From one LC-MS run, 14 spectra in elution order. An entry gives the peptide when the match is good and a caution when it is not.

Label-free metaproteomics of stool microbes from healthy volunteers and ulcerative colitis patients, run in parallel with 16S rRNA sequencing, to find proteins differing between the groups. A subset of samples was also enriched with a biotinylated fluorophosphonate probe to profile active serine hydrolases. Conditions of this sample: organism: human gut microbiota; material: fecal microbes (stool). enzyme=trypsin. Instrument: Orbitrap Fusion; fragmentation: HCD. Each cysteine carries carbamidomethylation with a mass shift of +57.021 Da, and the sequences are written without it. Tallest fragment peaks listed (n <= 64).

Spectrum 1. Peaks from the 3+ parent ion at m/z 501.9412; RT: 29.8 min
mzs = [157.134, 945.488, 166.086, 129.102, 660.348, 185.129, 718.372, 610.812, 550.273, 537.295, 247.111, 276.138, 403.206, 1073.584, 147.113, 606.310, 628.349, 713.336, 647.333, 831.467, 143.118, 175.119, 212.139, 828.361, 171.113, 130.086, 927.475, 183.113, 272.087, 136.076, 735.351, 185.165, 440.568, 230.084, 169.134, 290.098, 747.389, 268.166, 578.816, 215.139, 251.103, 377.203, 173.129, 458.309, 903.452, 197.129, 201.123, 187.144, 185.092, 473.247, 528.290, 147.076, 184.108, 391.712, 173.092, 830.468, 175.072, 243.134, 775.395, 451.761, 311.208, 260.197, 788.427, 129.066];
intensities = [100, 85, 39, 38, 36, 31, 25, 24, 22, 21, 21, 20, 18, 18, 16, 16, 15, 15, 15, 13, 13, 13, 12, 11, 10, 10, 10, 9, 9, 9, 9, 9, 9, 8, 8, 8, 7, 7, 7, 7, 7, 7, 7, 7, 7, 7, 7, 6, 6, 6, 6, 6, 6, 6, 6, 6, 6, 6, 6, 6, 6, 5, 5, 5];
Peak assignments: 147.113 [y1]; 830.468 [y8]; 945.488 [y9]; 473.247 [y9^2]; 1073.584 [y10]; 537.295 [y10^2]; 129.102 [y1-H2O]; 130.086 [y1-NH3]; 927.475 [y9-H2O]; 528.290 [y10-H2O^2]; 578.816 [y11-H2O^2]; 831.467 [y8 isotope]
Top hit: QSLTKDEAEAIIGK isolated at M+1 - about even, 55%

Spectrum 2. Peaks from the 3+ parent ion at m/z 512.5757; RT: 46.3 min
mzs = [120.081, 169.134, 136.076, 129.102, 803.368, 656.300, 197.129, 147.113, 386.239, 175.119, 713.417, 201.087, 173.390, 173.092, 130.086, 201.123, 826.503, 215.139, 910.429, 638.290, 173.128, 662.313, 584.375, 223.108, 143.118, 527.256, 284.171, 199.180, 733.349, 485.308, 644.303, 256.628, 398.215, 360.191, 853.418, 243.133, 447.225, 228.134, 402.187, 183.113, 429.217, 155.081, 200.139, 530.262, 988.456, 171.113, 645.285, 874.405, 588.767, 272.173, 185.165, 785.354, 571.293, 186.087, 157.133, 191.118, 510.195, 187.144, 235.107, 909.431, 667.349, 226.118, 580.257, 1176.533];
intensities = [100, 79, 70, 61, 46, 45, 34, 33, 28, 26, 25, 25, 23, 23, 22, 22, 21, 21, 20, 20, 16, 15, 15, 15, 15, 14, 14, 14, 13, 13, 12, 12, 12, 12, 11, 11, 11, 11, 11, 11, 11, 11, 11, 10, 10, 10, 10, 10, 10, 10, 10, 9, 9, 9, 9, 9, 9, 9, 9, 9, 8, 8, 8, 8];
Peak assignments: 147.113 [y1]; 284.171 [y2]; 398.215 [y3]; 527.256 [y4]; 656.300 [y5]; 803.368 [y6]; 402.187 [y6^2]; 874.405 [y7]; 988.456 [y8]; 1176.533 [y10]; 588.767 [y10^2]; 197.129 [b2]; 360.191 [b3]; 447.225 [b4]; 662.313 [b6]; 733.349 [b7]; 129.102 [y1-H2O]; 130.086 [y1-NH3]; 638.290 [y5-H2O]; 785.354 [y6-H2O]; 580.257 [y10-NH3^2]; 429.217 [b4-H2O]; 530.262 [b5-H2O]; 644.303 [b6-H2O]; 645.285 [b6-NH3]; 169.134 [a2]; 186.087 [NA internal]; 510.195 [EENH internal]; 120.081 [imm(F)]; 136.076 [imm(Y)]
Top hit: PVYSTNAFEENHK - almost certain, 99%
Mods: none; Share of listed intensity explained: 59%

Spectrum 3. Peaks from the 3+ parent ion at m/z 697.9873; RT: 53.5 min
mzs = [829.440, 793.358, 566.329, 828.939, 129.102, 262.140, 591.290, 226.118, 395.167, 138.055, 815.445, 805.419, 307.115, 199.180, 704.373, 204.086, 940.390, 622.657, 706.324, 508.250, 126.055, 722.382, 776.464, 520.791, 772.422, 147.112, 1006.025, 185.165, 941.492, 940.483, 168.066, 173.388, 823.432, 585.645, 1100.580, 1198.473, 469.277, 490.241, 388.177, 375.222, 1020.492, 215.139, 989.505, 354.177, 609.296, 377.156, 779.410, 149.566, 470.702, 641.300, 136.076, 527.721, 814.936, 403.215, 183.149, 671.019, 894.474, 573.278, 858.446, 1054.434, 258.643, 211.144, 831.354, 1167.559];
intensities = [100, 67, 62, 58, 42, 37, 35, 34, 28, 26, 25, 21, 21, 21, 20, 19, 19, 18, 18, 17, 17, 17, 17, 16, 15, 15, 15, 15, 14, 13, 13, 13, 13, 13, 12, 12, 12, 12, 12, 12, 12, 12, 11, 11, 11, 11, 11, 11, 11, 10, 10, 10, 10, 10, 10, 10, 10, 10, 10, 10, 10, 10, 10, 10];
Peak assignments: nothing assigned
Top hit: unidentified

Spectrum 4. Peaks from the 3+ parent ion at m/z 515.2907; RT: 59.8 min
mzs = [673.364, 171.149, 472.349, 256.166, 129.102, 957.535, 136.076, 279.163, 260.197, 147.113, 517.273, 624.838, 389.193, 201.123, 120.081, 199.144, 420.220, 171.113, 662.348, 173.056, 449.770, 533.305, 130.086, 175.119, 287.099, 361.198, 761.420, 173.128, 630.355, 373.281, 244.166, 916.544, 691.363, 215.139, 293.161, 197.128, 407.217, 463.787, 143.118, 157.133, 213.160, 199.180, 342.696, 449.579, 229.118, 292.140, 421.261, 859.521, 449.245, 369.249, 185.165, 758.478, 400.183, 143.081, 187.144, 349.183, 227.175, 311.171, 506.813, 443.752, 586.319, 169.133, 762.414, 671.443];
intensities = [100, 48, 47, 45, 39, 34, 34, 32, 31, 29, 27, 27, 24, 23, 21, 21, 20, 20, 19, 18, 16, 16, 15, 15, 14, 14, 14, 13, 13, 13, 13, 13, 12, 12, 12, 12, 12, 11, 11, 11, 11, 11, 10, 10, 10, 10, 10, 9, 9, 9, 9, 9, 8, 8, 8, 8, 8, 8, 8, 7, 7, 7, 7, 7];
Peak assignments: 147.113 [y1]; 260.197 [y2]; 373.281 [y3]; 187.144 [y3^2]; 244.166 [y4^2]; 443.752 [y8^2]; 957.535 [y9]; 586.319 [b7]; 129.102 [y1-H2O]; 130.086 [y1-NH3]
Top hit: SVGITAGASTPNNIIK isolated at M+1 - about even, 60%

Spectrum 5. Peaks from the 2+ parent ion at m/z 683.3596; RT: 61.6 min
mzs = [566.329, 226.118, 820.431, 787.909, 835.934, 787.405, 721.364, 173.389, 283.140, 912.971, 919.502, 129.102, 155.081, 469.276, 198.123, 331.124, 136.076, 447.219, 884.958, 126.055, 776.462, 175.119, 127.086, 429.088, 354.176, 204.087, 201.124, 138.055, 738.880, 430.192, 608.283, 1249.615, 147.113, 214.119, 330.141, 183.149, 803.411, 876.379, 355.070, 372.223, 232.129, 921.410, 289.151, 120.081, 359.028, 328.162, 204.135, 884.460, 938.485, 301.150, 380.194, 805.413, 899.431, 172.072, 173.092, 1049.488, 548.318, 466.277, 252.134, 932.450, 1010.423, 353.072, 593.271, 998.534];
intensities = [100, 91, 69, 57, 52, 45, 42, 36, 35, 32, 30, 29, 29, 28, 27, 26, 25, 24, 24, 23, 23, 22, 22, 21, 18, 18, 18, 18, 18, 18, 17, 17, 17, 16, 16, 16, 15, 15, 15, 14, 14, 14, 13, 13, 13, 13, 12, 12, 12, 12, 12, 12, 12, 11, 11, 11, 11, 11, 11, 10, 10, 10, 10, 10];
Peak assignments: 232.129 [y2]; 289.151 [y3]; 447.219 [y5]; 214.119 [b2]; 608.283 [b5]; 721.364 [b6]; 820.431 [b7]; 919.502 [b8]; 328.162 [y4-H2O]; 430.192 [y5-NH3]; 1249.615 [y12-NH3]; 803.411 [b7-NH3]
Top hit: VNHEQLVVTGGNV - almost certain, 99%
Mods: none; Share of listed intensity explained: 20%; Specificity: one end was not made by the enzyme

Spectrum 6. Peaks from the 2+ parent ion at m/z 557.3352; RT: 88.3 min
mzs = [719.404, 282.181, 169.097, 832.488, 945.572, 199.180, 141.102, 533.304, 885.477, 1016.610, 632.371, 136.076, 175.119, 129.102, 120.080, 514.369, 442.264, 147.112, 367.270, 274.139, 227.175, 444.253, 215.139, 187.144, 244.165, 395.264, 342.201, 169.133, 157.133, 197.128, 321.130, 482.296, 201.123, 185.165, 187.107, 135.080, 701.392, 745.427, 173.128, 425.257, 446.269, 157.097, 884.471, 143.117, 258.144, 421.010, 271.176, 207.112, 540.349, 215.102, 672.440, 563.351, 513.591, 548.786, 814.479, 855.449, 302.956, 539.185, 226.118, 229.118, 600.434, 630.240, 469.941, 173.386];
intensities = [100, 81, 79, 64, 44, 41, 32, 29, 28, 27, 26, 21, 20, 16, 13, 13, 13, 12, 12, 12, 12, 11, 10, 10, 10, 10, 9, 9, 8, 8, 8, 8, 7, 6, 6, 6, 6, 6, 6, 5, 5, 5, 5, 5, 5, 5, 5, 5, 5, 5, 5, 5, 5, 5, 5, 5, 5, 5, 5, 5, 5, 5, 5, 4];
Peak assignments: 175.119 [y1]; 446.269 [y4]; 533.304 [y5]; 632.371 [y6]; 719.404 [y7]; 832.488 [y8]; 945.572 [y9]; 1016.610 [y10]; 169.097 [b2]; 282.181 [b3]; 395.264 [b4]; 482.296 [b5]; 701.392 [y7-H2O]; 814.479 [y8-H2O]; 563.351 [b6-H2O]; 141.102 [a2]; 367.270 [a4]; 173.128 [LS-CO internal]; 187.107 [SV internal]; 199.180 [LL-CO internal]; 201.123 [LS internal]; 227.175 [LL internal]; 258.144 [SVA internal]; 274.139 [SVS internal]
Top hit: PALLSVSVATR - almost certain, 99%
Mods: none; Share of listed intensity explained: 67%; Specificity: one end was not made by the enzyme

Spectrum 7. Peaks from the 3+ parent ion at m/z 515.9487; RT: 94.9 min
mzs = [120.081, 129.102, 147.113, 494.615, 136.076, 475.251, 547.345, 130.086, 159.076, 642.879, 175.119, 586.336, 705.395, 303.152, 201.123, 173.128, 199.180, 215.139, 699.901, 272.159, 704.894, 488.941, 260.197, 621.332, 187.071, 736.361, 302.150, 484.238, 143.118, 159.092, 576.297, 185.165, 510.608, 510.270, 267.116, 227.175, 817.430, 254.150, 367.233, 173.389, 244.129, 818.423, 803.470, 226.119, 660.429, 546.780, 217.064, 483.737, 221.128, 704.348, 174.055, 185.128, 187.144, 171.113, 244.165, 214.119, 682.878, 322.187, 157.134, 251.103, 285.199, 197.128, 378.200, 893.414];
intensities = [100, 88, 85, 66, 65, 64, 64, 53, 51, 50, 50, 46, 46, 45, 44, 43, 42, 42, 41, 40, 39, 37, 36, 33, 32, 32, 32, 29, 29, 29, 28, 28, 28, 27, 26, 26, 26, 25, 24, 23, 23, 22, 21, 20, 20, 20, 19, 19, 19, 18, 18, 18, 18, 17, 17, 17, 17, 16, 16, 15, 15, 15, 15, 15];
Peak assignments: nothing assigned
Top hit: unknown

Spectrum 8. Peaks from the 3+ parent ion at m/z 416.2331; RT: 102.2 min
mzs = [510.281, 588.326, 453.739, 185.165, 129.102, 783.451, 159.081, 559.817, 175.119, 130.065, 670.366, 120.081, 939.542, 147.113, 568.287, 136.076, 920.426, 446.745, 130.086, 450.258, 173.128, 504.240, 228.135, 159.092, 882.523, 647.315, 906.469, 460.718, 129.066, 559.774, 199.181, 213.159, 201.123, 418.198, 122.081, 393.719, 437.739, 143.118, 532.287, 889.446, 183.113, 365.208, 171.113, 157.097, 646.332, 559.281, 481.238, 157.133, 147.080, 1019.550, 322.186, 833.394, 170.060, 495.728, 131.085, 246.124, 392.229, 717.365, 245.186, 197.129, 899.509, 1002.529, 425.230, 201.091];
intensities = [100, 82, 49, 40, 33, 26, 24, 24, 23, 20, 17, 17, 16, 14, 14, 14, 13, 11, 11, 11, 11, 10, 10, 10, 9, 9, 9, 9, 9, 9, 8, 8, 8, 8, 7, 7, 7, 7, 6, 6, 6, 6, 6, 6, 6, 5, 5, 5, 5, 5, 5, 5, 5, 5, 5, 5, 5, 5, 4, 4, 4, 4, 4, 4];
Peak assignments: 147.113 [y1]; 425.230 [y7^2]; 906.469 [y8]; 453.739 [y8^2]; 1019.550 [y9]; 510.281 [y9^2]; 228.135 [b2]; 129.102 [y1-H2O]; 130.086 [y1-NH3]; 889.446 [y8-NH3]; 1002.529 [y9-NH3]
Top hit: NLLGPANERIK, carrying a sodium ion in place of a proton (+21.982 Da) at an undetermined site - about even, 40%

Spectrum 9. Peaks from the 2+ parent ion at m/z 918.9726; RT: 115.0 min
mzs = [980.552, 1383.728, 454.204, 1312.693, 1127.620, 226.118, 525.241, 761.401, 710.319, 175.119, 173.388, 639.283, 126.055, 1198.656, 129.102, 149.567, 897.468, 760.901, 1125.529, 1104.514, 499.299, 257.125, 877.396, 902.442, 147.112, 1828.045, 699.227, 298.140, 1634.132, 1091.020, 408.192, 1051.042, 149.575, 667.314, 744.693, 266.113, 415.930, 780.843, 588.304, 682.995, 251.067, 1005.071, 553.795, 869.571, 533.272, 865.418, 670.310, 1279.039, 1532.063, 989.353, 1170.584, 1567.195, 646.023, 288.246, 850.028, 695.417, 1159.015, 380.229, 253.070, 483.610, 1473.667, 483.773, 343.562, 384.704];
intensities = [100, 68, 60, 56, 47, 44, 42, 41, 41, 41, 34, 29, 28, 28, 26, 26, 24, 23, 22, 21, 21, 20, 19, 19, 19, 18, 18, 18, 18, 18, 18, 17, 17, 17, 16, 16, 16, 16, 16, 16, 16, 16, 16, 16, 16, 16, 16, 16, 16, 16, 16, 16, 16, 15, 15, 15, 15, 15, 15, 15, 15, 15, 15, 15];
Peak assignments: 175.119 [y1]; 499.299 [y4]; 695.417 [y6]; 980.552 [y9]; 1127.620 [y10]; 1198.656 [y11]; 1312.693 [y12]; 1383.728 [y13]; 760.901 [y14^2]; 454.204 [b4]; 525.241 [b5]; 639.283 [b6]; 710.319 [b7]; 257.125 [ANA internal]; 761.401 [y14^2 isotope]
Top hit: (+43.01)-SSVHANAFPSTPVNPLR - more likely than not, 80%

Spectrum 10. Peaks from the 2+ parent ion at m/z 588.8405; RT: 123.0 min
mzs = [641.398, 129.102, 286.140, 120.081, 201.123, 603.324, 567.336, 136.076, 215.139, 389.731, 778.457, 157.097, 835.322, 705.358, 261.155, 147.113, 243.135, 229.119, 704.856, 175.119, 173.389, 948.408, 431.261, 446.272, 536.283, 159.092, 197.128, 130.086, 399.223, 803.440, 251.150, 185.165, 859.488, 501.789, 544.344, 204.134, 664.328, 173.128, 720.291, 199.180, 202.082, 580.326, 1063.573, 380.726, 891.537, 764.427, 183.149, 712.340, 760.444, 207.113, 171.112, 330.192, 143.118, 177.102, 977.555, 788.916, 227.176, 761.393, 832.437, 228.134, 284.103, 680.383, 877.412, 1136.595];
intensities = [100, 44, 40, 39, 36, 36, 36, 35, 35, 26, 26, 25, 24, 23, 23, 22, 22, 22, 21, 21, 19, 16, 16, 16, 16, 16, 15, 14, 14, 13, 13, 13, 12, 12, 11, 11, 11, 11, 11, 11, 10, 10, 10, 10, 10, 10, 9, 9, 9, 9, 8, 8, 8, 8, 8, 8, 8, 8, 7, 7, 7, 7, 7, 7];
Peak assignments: 147.113 [y1]; 204.134 [y2]; 261.155 [y3]; 431.261 [y5]; 544.344 [y6]; 641.398 [y7]; 778.457 [y8]; 389.731 [y8^2]; 891.537 [y9]; 446.272 [y9^2]; 157.097 [b1]; 286.140 [b2]; 399.223 [b3]; 536.283 [b4]; 803.440 [b7]; 130.086 [y1-NH3]; 501.789 [y10-H2O^2]; 129.102 [a1]; 580.326 [prec-NH3^2]; 228.134 [GIG internal]
Top hit: (+43.01)-LEIHPLGIGGK - highly likely, 90%
Mods: carbamylation on the N-terminus; Share of listed intensity explained: 40%

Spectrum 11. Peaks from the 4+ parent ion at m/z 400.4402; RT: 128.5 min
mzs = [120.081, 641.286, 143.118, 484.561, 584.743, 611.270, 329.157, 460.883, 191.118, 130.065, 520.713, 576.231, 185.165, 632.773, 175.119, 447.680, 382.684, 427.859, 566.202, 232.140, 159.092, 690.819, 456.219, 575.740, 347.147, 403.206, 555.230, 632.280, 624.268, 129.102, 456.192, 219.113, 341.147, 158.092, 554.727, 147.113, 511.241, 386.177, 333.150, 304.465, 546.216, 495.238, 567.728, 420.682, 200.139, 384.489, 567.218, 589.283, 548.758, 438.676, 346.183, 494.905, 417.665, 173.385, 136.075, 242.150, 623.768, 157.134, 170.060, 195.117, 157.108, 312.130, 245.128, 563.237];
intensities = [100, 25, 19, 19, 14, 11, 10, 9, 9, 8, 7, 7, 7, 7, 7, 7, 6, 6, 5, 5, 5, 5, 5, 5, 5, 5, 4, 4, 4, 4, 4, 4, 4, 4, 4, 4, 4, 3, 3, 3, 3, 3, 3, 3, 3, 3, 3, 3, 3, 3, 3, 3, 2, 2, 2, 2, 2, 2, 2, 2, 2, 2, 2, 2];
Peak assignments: 175.119 [y1]; 232.140 [y2]; 346.183 [y3]; 403.206 [y4]; 589.283 [y5]; 520.713 [y9^2]; 584.743 [y10^2]; 641.286 [y11^2]; 690.819 [y12^2]; 219.113 [b2]; 157.108 [y1-H2O]; 158.092 [y1-NH3]; 329.157 [y3-NH3]; 386.177 [y4-NH3]; 575.740 [y10-H2O^2]; 576.231 [y10-NH3^2]; 632.280 [y11-H2O^2]; 632.773 [y11-NH3^2]; 191.118 [a2]; 242.150 [LQ internal]; 120.081 [imm(F)]; 159.092 [imm(W)]
Top hit: FAVLQENVAWGNGR, carrying a calcium ion in place of two protons (+37.947 Da) at an undetermined site - highly likely, 90%

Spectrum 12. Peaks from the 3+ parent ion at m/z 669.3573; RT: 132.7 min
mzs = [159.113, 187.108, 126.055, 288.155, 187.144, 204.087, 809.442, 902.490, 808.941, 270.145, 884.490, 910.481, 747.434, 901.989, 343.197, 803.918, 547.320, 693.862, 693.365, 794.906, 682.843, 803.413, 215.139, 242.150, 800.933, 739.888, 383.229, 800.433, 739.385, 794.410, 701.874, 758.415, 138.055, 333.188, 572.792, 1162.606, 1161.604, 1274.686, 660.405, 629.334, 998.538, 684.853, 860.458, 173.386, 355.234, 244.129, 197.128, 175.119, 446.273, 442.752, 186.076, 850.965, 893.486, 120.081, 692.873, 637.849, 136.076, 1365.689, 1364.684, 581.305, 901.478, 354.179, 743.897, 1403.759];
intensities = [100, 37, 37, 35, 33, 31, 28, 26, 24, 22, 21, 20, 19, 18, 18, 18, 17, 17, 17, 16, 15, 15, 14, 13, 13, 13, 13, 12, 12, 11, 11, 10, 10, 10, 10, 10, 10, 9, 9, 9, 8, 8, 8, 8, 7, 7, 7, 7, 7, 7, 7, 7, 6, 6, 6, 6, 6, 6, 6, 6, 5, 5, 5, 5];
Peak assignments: nothing assigned
Top hit: no reliable match

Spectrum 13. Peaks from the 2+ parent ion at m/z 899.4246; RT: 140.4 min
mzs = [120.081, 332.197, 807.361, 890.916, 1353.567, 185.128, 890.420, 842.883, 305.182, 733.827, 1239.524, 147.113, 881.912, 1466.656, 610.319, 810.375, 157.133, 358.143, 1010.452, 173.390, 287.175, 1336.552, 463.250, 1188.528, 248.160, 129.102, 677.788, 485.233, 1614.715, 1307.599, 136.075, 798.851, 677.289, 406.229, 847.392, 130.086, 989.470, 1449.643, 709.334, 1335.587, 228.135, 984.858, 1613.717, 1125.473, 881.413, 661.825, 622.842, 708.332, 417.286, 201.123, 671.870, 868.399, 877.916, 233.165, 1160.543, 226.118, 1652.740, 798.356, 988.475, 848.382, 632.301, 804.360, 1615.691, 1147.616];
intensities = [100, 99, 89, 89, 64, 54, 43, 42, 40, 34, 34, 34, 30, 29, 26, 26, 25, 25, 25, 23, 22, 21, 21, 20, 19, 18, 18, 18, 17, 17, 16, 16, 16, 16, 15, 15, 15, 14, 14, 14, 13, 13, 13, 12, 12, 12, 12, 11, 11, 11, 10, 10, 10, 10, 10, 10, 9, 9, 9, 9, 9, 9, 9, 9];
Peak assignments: 147.113 [y1]; 248.160 [y2]; 305.182 [y3]; 406.229 [y4]; 463.250 [y5]; 610.319 [y6]; 988.475 [y9]; 1125.473 [y10]; 1239.524 [y11]; 1353.567 [y12]; 677.289 [y12^2]; 1466.656 [y13]; 733.827 [y13^2]; 1613.717 [y14]; 807.361 [y14^2]; 842.883 [y15^2]; 185.128 [b2]; 332.197 [b3]; 810.375 [b7]; 1188.528 [b10]; 1335.587 [b11]; 129.102 [y1-H2O]; 130.086 [y1-NH3]; 1336.552 [y12-NH3]; 798.356 [y14-H2O^2]; 798.851 [y14-NH3^2]; 157.133 [a2]; 1307.599 [a11]; 890.420 [prec-H2O^2]; 890.916 [prec-NH3^2]; 228.135 [LN internal]; 120.081 [imm(F)]; 136.075 [imm(Y)]; 677.788 [y12^2 isotope]; 1614.715 [y14 isotope]
Top hit: LAFLNNDYSQFGTGTK with a sodium ion in place of a proton (+21.982 Da); the site is not settled - highly likely, 90%

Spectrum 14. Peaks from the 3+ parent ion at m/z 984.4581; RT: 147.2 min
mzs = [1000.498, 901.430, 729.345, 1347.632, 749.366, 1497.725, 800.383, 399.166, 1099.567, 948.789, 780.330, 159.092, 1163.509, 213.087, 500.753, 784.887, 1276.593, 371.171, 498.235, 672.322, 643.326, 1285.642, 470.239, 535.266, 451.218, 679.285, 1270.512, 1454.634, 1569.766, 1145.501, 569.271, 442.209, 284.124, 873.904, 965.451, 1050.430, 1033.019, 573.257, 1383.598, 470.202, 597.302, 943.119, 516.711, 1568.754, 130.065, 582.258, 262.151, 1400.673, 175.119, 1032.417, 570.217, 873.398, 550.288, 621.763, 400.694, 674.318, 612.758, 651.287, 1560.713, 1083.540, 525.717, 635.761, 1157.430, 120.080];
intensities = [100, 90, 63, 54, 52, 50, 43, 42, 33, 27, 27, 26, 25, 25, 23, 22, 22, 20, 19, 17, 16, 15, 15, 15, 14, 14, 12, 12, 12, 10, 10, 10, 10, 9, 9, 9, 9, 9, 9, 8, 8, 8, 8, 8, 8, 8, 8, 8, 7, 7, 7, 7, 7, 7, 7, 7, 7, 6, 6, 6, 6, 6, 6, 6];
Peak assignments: nothing assigned
Top hit: no peptide assigned